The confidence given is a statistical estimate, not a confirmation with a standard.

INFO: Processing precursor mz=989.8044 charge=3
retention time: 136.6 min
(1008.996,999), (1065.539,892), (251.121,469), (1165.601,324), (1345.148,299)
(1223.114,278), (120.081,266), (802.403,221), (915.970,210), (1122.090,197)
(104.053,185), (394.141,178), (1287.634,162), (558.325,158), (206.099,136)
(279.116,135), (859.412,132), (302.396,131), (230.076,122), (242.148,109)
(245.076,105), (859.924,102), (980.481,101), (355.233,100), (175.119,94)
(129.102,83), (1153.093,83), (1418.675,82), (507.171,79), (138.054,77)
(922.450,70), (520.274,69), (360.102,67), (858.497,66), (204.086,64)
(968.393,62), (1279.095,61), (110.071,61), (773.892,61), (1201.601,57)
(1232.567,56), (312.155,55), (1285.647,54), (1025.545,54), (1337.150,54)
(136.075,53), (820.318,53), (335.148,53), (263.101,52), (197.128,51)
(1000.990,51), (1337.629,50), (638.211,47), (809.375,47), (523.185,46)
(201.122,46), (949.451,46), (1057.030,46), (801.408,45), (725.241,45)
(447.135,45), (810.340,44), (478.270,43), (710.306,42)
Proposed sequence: MFDEDSILGELNGPLREEIVNFNC(+57.02)R (99%)
PTMs: carbamidomethylation on C24
Elemental formula: C127H199N35O43S2
Calculated monoisotopic mass: 2966.3902 Da
Matched intensity: 75%
Cleavages seen: 18 of 24
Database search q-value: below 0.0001
Order not fixed by the main ion series: P14-E18, N21-N23
Peak annotations: 104.05 = imm(M), 120.08 = imm(F), 175.12 = y1, 201.12 = int SI, 245.08 = int DE, 251.12 = a2, 263.10 = int FD, 279.12 = b2, 335.15 = y2, 360.10 = int DED, 394.14 = b3, 447.14 = int DEDS, 507.17 = int FDED, 523.19 = b4, 638.21 = b5, 710.31 = y5, 725.24 = b6, 773.89 = y12 2+, 802.40 = y13 2+, 809.38 = y6, 820.32 = b7-H2O, 859.41 = y14 2+, 859.92 = y14 2+ isotope, 915.97 = y15 2+, 922.45 = y7, 980.48 = y16 2+, 1009.00 = y17 2+, 1057.03 = y18-NH3 2+, 1065.54 = y18 2+, 1122.09 = y19 2+, 1165.60 = y20 2+, 1223.11 = y21 2+, 1232.57 = b11-H2O, 1287.63 = y22 2+, 1345.15 = y23 2+, 1418.68 = y24 2+

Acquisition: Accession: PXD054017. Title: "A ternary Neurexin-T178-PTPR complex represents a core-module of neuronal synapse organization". Species listed for the study: Mus musculus and Rattus norvegicus. Sample details: material: brain membrane fraction; treatment: none (input membranes); method: Q Exactive HF-X, HCD top25. Proteins were digested with trypsin. Peptides were fragmented with HCD.